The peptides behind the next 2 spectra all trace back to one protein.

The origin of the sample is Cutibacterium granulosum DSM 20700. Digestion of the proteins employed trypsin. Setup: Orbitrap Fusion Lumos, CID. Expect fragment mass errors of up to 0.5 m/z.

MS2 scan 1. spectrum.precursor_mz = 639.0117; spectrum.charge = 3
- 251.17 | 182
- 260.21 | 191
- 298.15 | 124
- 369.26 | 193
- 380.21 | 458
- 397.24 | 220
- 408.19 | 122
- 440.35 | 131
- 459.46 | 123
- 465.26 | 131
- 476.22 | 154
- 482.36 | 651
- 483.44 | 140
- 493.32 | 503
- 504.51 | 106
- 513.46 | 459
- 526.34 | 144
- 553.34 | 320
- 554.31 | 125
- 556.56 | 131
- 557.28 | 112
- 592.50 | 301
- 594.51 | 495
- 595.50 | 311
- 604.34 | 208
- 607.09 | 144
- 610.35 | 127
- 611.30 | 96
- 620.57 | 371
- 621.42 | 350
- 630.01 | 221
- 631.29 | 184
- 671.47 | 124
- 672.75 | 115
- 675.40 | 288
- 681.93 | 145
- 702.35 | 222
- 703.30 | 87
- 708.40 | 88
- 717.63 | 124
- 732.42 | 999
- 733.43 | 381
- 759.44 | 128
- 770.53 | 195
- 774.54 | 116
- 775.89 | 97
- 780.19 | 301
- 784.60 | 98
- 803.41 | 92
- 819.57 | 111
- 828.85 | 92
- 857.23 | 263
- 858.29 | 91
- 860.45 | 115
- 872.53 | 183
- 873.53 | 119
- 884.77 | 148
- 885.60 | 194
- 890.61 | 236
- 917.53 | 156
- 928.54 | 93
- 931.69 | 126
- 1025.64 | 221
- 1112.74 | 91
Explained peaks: 260.21 y2, 298.15 b3, 369.26 b4, 440.35 b10-H2O++, 459.46 y10++, 476.22 y4, 482.36 b5, 483.44 b5 isotope, 553.34 b6, 554.31 b6 isotope, 557.28 b13++, 592.50 b14++, 604.34 y5, 620.57 b15++, 675.40 y6, 681.93 y15++, 717.63 y16++, 732.42 y7, 733.43 y7 isotope, 803.41 y8, 819.57 b19-H2O++, 860.45 y9, 917.53 y10, 1112.74 b13
First choice: IALAIAGSEATGGAGAQTDIK (0.99)

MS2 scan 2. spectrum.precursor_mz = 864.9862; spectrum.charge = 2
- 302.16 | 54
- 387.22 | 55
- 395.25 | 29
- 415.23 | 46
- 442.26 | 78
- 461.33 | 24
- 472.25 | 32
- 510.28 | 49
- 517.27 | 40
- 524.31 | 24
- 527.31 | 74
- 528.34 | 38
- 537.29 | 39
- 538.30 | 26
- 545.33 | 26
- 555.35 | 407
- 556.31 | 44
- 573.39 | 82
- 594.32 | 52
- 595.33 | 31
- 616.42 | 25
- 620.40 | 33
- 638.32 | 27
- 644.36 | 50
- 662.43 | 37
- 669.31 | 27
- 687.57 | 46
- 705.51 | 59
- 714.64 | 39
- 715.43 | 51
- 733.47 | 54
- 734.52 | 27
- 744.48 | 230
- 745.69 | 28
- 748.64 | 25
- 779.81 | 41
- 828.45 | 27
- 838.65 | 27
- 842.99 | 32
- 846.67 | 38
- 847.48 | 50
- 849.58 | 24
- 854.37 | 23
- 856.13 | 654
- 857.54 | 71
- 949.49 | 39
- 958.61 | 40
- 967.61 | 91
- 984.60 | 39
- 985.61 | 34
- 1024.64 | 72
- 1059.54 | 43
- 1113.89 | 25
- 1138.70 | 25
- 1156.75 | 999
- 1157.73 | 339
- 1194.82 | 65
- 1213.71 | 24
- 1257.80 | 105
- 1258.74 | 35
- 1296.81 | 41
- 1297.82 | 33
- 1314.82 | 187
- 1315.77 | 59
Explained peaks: 302.16 b3, 387.22 a4, 415.23 b4, 472.25 b5, 517.27 y5, 545.33 a6, 555.35 b6-H2O, 556.31 b6-H2O isotope, 573.39 b6, 616.42 y6, 687.57 y7, 744.48 y8, 856.13 precursor-H2O++, 857.54 y9, 958.61 y10, 967.61 b10-H2O, 985.61 b10, 1024.64 b11-H2O, 1138.70 y12-H2O, 1156.75 y12, 1157.73 y12 isotope, 1194.82 b13-H2O, 1257.80 y13, 1258.74 y13 isotope, 1296.81 y14-H2O, 1314.82 y14, 1315.77 y14 isotope
First choice: IGMLGTPTTIGAVADALK (0.99)

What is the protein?
pyridoxal kinase (H641_06870, U1FAH6).

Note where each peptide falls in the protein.
IALAIAGSEATGGAGAQTDIK (4-24), IGMLGTPTTIGAVADALK (80-97).

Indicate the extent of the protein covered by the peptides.
Coverage = 39/267 residues = 15%.